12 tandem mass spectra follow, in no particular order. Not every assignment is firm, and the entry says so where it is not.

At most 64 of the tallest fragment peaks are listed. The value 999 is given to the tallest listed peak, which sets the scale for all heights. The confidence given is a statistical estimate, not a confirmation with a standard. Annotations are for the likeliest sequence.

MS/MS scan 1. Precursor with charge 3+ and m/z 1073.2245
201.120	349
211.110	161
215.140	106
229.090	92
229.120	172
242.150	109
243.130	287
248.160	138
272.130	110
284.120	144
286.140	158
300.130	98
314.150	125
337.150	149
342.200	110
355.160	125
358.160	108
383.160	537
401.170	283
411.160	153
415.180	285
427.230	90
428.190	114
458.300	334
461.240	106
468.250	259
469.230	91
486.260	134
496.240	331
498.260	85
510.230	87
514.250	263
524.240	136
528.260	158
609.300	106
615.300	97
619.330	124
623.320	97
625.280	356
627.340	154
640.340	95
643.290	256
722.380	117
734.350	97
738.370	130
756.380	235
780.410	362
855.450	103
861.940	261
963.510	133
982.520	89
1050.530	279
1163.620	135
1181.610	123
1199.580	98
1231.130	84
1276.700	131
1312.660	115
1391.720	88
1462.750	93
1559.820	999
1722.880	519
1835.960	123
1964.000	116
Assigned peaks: 248.160: y2, 619.330: y5, 734.350: y6, 963.510: y8, 1050.530: y9, 1163.620: y10, 1276.700: y11, 1391.720: y12, 1462.750: y13, 1559.820: y14, 780.410: y14++, 1722.880: y15, 861.940: y15++, 1835.960: y16, 1964.000: y18, 982.520: y18++, 1181.610: y22++, 1231.130: y23++, 229.120: b2, 286.140: b3, 401.170: b4, 514.250: b5, 643.290: b6, 756.380: b7, 855.450: b8, 211.110: b2-H2O, 383.160: b4-H2O, 496.240: b5-H2O, 625.280: b6-H2O, 738.370: b7-H2O, 201.120: a2, 615.300: a6, 215.140: int(IT), 242.150: int(GAI), 300.130: int(NNA), 342.200: int(EIV), 358.160: int(DIE), 415.180: int(GDIE), 427.230: int(VVNN)
Interpretation: EVGDIEIVVNNAGAIYPADLLSTKDEEITK selected as M+1 0.99
Theoretical neutral mass: 3215.6449 Da
Intensity explained: 70%
Protein match: 17-beta-hydroxysteroid dehydrogenase 13 (Hsd17b13, Q5M875)
Position in protein: 110-139
Protein's organism: Rattus norvegicus

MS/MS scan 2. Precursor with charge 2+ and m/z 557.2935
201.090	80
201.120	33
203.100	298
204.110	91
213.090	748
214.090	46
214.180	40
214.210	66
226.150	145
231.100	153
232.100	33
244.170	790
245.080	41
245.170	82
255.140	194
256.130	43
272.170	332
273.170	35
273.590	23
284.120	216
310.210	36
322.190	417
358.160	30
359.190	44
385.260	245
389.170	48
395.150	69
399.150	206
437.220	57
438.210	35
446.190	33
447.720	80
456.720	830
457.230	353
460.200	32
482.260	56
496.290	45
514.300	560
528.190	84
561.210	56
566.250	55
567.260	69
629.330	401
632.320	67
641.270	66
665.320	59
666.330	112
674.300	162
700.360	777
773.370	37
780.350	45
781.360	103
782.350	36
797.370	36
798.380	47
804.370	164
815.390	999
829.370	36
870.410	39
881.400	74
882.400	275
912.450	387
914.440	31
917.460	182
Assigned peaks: 244.170: y2, 359.190: y3, 632.320: y6, 804.370: y8, 917.460: y9, 310.210: b3, 482.260: b5, 870.410: b9
Interpretation: PVIGDSSVDPK 0.50; or none of these 0.50

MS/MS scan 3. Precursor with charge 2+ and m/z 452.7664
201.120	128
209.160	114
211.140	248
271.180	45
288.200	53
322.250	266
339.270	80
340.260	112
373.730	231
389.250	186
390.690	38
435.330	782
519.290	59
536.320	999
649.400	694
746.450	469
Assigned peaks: 288.200: y2, 389.250: y3, 536.320: y4, 649.400: y5, 746.450: y6, 373.730: y6++, 271.180: y2-NH3, 519.290: y4-NH3
Interpretation: GTPLFTLR 0.99
Theoretical neutral mass: 903.5178 Da
Intensity explained: 61%
Protein match: Dihydrolipoyllysine-residue succinyltransferase component of 2-oxoglutarate dehydrogenase complex, mitochondrial (Dlst, Q01205)
Position in protein: 138-145
Protein's organism: Rattus norvegicus

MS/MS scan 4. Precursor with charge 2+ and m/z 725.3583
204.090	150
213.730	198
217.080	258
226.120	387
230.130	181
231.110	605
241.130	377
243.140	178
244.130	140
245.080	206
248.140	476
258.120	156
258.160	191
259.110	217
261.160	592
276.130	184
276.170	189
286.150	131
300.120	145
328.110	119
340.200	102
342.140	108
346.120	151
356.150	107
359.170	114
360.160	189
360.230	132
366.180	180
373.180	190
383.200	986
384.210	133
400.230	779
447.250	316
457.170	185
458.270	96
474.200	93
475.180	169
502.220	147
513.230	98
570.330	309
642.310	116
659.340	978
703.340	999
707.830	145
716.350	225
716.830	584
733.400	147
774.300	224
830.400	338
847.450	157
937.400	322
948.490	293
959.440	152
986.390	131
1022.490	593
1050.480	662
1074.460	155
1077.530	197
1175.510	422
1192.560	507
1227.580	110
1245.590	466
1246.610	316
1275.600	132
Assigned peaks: 400.230: y3, 570.330: y5, 733.400: y6, 847.450: y7, 948.490: y8, 1077.530: y9, 1192.560: y10, 258.160: b2, 373.180: b3, 502.220: b4, 937.400: b8, 1050.480: b9, 1275.600: b11, 286.150: y2-NH3, 383.200: y3-NH3, 830.400: y7-NH3, 1175.510: y10-NH3, 241.130: b2-NH3, 356.150: b3-NH3, 1022.490: a9, 716.350: p-H2O++
Interpretation: TRDETNYGIPQR 0.99
Theoretical neutral mass: 1448.7008 Da
Intensity explained: 40%
Protein match: Small ribosomal subunit protein RACK1 (Rack1, P63245)
Position in protein: 46-57
Protein's organism: Rattus norvegicus

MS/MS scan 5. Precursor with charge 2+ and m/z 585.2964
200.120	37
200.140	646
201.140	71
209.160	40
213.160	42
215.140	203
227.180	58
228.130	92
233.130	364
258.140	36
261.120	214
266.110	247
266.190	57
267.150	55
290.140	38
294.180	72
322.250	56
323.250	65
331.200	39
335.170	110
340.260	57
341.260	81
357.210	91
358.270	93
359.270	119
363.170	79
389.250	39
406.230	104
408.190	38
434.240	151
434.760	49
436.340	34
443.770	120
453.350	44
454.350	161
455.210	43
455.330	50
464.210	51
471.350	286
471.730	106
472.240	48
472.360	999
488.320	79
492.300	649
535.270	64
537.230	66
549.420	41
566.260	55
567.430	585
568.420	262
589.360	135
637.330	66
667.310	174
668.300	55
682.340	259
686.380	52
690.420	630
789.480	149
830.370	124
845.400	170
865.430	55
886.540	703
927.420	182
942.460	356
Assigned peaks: 406.230: y4, 535.270: y5, 682.340: y6, 845.400: y7, 942.460: y8, 471.730: y8++, 228.130: b2, 200.140: a2
Interpretation: NIPYFETSAK 0.85; or none of these 0.15
Theoretical neutral mass: 1168.5764 Da
Intensity explained: 17%

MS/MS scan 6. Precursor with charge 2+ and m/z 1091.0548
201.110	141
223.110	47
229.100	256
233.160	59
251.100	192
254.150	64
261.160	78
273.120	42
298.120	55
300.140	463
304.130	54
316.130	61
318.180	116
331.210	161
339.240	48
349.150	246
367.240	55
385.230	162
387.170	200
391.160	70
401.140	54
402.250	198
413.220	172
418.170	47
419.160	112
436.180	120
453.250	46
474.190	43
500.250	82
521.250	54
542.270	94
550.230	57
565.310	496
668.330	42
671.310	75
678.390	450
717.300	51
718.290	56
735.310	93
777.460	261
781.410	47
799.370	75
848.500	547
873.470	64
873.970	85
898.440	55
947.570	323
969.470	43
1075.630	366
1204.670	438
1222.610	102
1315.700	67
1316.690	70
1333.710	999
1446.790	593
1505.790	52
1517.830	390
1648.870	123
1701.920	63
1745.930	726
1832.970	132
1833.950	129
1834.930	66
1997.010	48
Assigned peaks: 331.210: y3, 402.250: y4, 565.310: y5, 678.390: y6, 777.460: y7, 848.500: y8, 947.570: y9, 1075.630: y10, 1204.670: y11, 1333.710: y12, 1446.790: y13, 1517.830: y14, 1648.870: y15, 1745.930: y16, 873.470: y16++, 1832.970: y17, 349.150: b3, 436.180: b4, 735.310: b7, 1315.700: y12-H2O, 1316.690: y12-NH3, 418.170: b4-H2O, 419.160: b4-NH3, 717.300: b7-H2O, 718.290: b7-NH3, 229.100: int(PM), 300.140: int(PMA), 387.170: int(SPMA), 413.220: int(PMAI), 671.310: int(PMAIEE), 873.970: y16++ 13C
Interpretation: GQYSPMAIEEQVAVIYAGVR 0.99
Theoretical neutral mass: 2180.0936 Da
Intensity explained: 78%

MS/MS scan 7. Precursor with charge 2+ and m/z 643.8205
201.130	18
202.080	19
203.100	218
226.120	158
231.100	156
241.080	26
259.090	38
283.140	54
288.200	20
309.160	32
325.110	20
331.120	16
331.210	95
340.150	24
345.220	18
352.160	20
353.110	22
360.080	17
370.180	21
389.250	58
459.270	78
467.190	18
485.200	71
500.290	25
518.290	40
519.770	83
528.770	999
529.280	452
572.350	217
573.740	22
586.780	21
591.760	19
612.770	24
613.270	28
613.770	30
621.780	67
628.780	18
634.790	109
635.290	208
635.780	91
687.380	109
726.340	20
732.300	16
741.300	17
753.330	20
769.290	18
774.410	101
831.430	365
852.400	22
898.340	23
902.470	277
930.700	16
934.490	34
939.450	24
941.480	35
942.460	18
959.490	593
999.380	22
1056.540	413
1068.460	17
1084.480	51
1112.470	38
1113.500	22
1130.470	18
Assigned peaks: 331.210: y3, 459.270: y4, 572.350: y5, 687.380: y6, 774.410: y7, 831.430: y8, 902.470: y9, 959.490: y10, 1056.540: y11, 528.770: y11++, 231.100: b2, 941.480: y10-H2O, 942.460: y10-NH3, 519.770: y11-H2O++, 203.100: a2, 226.120: int(PGA), 283.140: int(PGAG), 485.200: int(PGAGSD)
Interpretation: TEPGAGSDLQGVR 0.99
Theoretical neutral mass: 1285.6262 Da
Intensity explained: 68%
Protein match: Long-chain specific acyl-CoA dehydrogenase, mitochondrial (Acadl, P15650)
Position in protein: 173-185
Protein's organism: Rattus norvegicus

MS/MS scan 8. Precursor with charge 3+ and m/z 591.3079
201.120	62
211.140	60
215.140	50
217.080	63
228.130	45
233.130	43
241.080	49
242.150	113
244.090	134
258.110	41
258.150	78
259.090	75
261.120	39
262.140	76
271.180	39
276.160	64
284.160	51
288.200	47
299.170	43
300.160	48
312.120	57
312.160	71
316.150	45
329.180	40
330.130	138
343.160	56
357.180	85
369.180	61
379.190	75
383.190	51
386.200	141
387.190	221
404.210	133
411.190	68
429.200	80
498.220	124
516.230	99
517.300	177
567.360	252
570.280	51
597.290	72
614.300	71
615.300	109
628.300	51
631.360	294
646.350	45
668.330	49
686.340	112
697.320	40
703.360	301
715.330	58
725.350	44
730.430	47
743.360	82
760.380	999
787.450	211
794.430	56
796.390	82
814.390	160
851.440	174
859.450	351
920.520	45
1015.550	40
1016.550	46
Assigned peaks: 276.160: y2, 404.210: y3, 517.300: y4, 646.350: y5, 703.360: y6, 760.380: y7, 859.450: y8, 1015.550: y10, 316.150: b3, 516.230: b5, 615.300: b6, 686.340: b7, 814.390: b9, 258.150: y2-H2O, 386.200: y3-H2O, 387.190: y3-NH3, 743.360: y7-NH3, 498.220: b5-H2O, 597.290: b6-H2O, 668.330: b7-H2O, 796.390: b9-H2O, 241.080: int(EE-H2O), 242.150: int(IQ), 258.110: int(QE), 259.090: int(EE), 299.170: int(VAAG), 312.120: int(EEA-H2O), 330.130: int(EEA), 343.160: int(VGGE), 429.200: int(VEEA), 1016.550: y10 13C
Interpretation: SVEEAVAAGVVGGEIQEK 0.99
Theoretical neutral mass: 1770.9000 Da
Intensity explained: 62%
Protein match: Epiplakin 1 (Eppk1, A0A8I6AHY5)
Protein's organism: Rattus norvegicus

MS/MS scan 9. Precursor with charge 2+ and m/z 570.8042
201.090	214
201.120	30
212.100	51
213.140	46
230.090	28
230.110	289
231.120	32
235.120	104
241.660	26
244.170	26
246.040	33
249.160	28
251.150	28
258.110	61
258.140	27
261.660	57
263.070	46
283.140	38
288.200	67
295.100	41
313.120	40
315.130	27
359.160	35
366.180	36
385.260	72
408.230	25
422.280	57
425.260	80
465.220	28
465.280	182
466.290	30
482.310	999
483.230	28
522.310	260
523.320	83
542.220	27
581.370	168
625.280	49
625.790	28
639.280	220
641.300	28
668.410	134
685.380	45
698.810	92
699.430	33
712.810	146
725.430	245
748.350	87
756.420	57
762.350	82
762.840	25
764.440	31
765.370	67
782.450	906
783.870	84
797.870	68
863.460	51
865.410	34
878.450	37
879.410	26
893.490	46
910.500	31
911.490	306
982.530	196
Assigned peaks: 288.200: y2, 385.260: y3, 482.310: y4, 581.370: y5, 668.410: y6, 725.430: y7, 782.450: y8, 911.490: y9, 982.530: y10, 230.110: b3, 359.160: b4, 465.280: y4-NH3, 764.440: y8-H2O, 893.490: y9-H2O, 212.100: b3-H2O, 542.220: b7-H2O, 641.300: b8-H2O, 258.110: int(AEG), 315.130: int(AEGG)
Interpretation: SAAEGGSVPPIR 0.99
Theoretical neutral mass: 1139.5935 Da
Intensity explained: 59%
Protein match: Apoptosis-inducing factor 1, mitochondrial (Aifm1, Q9JM53)
Position in protein: 115-126
Protein's organism: Rattus norvegicus

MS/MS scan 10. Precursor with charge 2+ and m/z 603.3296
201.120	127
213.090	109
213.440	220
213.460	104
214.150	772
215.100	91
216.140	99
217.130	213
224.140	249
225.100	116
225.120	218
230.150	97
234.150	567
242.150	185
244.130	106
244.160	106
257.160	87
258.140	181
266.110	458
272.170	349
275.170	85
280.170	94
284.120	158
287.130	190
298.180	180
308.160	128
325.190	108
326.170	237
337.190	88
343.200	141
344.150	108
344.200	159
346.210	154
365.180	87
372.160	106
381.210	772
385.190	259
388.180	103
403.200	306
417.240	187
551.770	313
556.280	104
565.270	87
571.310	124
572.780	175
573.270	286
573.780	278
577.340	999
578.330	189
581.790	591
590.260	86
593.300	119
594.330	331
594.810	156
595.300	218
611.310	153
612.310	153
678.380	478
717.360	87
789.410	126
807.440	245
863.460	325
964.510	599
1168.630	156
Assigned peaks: 381.210: y3, 577.340: y5, 678.380: y6, 863.460: y8, 964.510: y9, 242.150: b2, 343.200: b3, 280.170: y5-H2O++, 789.410: y7-NH3, 224.140: b2-H2O, 225.120: b2-NH3, 325.190: b3-H2O, 326.170: b3-NH3, 611.310: b6-H2O, 612.310: b6-NH3, 807.440: b8-H2O, 594.330: p-H2O++, 594.810: p-NH3++, 388.180: int(TGQT)
Interpretation: QLTGQTPVFSK 0.99
Theoretical neutral mass: 1204.6452 Da
Intensity explained: 39%
Protein match: Large ribosomal subunit protein uL5 (Rpl11, P62914)
Position in protein: 42-52
Protein's organism: Rattus norvegicus

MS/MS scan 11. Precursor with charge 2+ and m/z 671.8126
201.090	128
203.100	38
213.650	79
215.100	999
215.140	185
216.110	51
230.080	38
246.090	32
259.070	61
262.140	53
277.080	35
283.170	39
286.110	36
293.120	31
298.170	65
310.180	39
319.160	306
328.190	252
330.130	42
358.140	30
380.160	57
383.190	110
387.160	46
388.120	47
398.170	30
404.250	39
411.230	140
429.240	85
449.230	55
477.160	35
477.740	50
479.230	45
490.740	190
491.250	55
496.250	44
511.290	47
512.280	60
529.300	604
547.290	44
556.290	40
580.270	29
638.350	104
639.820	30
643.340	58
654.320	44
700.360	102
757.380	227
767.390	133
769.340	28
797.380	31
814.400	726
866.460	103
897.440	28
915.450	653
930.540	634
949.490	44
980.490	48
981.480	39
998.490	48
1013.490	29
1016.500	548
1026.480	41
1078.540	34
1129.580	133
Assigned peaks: 404.250: y4, 638.350: y6, 767.390: y7, 866.460: y8, 1013.490: y9, 201.090: b2, 330.130: b3, 477.160: b4, 1078.540: y10-CH4SO
Interpretation: AEEM(ox)VEFSSGLK 0.65; or none of these 0.35

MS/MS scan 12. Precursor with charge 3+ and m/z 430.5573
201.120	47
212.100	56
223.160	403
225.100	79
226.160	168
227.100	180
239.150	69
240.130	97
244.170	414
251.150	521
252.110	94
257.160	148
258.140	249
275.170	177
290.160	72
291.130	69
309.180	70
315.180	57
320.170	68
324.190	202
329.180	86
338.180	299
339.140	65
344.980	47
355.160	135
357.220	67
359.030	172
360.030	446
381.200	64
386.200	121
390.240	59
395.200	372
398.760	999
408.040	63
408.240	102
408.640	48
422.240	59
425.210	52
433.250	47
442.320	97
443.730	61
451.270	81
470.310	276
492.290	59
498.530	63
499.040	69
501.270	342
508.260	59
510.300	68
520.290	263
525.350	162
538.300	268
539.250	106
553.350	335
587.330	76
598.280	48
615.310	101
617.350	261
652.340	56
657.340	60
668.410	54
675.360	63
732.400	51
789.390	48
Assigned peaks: 275.170: y2, 501.270: y4, 615.310: y5, 251.150: b2, 338.180: b3, 451.270: b4, 538.300: b5, 675.360: b6, 789.390: b7, 395.200: b7++, 443.730: b8++, 508.260: b9++, 257.160: y2-H2O, 258.140: y2-NH3, 386.200: y3-H2O, 598.280: y5-NH3, 320.170: b3-H2O, 433.250: b4-H2O, 520.290: b5-H2O, 657.340: b6-H2O, 329.180: b6-H2O++, 510.300: a5, 339.140: int(SHN), 355.160: int(PEQ)
Interpretation: HLSLSHNPEQK 0.99
Theoretical neutral mass: 1288.6524 Da
Intensity explained: 39%
Protein match: C-1-tetrahydrofolate synthase, cytoplasmic (Mthfd1, P27653)
Position in protein: 868-878
Protein's organism: Rattus norvegicus

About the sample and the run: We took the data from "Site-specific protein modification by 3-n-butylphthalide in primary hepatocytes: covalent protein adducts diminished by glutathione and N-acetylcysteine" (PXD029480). Sample from Rattus norvegicus. The digestion used trypsin. Data were collected on Q Exactive HF-X.